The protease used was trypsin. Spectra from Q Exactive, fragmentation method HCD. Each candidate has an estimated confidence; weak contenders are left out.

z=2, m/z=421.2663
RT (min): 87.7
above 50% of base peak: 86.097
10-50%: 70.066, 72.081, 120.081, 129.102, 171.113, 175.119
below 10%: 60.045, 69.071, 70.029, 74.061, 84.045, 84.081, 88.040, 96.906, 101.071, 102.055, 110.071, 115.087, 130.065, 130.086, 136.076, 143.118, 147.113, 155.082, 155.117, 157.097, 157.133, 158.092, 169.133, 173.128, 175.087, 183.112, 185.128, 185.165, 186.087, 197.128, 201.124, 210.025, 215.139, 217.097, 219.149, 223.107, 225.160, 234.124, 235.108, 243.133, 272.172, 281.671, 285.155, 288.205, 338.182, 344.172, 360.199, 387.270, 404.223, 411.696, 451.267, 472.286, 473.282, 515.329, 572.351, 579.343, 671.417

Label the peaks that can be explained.
y(1) +R = 175.119; y(2) +I = 288.205; y(3) +V = 387.270; y(4) +Q = 515.329; y(5) +G = 572.351; y(6) +V = 671.417; b(2) +IG = 171.113; y(1)-NH3 = 158.092; a(2) = 143.118; int. GV-CO = 129.102; int. GV = 157.097; int. GQ = 186.087; int. VGQ = 285.155; immonium V = 72.081; immonium Q-NH3 = 84.045; immonium L/I = 86.097; immonium Q = 101.071

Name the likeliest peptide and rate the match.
{"IGVGQVIR": "99%"}

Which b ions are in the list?
b2.